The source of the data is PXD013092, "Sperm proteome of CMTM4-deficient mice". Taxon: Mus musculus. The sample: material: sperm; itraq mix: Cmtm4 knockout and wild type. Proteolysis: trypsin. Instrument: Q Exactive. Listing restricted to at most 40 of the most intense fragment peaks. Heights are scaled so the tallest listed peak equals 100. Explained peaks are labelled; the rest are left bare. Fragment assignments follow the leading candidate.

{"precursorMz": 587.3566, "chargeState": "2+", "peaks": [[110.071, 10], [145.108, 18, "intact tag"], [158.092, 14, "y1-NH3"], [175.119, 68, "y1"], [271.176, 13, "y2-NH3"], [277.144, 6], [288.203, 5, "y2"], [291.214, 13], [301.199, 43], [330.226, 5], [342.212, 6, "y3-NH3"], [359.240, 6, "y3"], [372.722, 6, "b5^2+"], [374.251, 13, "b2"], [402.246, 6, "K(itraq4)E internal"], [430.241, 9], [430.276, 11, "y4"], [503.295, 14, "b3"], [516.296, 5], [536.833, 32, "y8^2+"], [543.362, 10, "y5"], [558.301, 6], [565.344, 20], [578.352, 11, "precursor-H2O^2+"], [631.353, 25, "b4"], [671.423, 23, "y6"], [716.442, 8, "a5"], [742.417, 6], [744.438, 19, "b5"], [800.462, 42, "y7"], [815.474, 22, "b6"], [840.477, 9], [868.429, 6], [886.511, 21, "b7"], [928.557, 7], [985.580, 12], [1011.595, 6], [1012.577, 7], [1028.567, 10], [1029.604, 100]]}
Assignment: TK(itraq4)EQLAALR (0.99)
Modified residues: an iTRAQ 4-plex tag on K2
Theoretical neutral mass: 1172.6999 Da
Share of listed intensity explained: 58%
Bonds covered: 8 of 8
Protein match: ATPase inhibitor, mitochondrial (Atp5if1, O35143)
Protein positions: 63-71
Organism: Mus musculus